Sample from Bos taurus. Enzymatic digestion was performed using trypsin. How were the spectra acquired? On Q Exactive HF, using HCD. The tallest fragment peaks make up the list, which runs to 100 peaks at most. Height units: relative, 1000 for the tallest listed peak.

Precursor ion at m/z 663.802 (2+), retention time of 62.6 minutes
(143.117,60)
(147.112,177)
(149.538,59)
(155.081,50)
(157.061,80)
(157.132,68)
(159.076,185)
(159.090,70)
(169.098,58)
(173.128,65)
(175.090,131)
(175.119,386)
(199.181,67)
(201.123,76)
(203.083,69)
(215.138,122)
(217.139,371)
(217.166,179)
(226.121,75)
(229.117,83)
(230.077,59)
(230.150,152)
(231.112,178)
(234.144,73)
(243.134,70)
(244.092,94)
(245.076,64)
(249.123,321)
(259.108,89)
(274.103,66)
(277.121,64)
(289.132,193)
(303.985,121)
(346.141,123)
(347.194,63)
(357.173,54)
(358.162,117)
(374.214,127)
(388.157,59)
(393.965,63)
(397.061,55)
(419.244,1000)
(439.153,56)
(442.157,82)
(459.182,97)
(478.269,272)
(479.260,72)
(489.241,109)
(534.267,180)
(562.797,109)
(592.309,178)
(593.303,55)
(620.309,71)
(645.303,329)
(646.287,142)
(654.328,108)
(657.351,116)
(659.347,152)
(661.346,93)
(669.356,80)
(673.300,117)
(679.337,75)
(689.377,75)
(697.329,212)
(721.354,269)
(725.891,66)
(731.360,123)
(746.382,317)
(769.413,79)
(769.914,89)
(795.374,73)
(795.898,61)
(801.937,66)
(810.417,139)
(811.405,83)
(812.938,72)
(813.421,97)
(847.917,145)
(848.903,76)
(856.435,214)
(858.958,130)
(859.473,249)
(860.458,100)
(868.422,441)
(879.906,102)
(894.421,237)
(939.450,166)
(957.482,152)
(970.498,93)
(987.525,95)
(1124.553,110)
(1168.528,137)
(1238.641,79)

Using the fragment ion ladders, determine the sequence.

Since the precursor at m/z 663.802 has charge 2+, its neutral mass is 1325.589 Da.

y ladder, read from the C-terminal end, beginning with water plus a proton (19.018):
y1 147.112: +128.094 = K
y2 234.144: +87.032 = S
y4 478.269: +244.125 = a gap, perhaps F + P, or L/I + M
y5 592.309: +114.040 = N
y6 721.354: +129.045 = E
y7 868.422: +147.068 = F
y8 939.450: +71.028 = A
y10 1168.528: +229.078 = a gap, perhaps D + N
From the final y ion to the whole peptide (MH+): 158.07 = a gap, perhaps A + S, or G + T

b series, read from the N-terminus, starting from a proton (1.007):
b2 159.076: +158.069 = a gap, perhaps A + S, or G + T
b3 274.103: +115.027 = D
b5 459.182: +185.079 = a gap, perhaps A + N, or G + Q

b 274.103 plus y 939.450 differs from the neutral mass plus two protons by 114.05 = N

Partial sequence: [158.069 Da]DNAFEN[244.125 Da]SK.

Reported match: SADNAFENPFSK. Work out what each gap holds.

158.069 = SA (calculated 158.069)
244.125 = PF (calculated 244.121)
Its calculated mass is 1325.589 Da, and the precursor gives 1325.589.

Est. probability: 0.99
Peak assignments: 147.112 y1, 159.076 b2, 234.144 y2, 274.103 b3, 442.157 b5-NH3, 459.182 b5, 478.269 y4, 592.309 y5, 721.354 y6, 868.422 y7, 939.450 y8, 1168.528 y10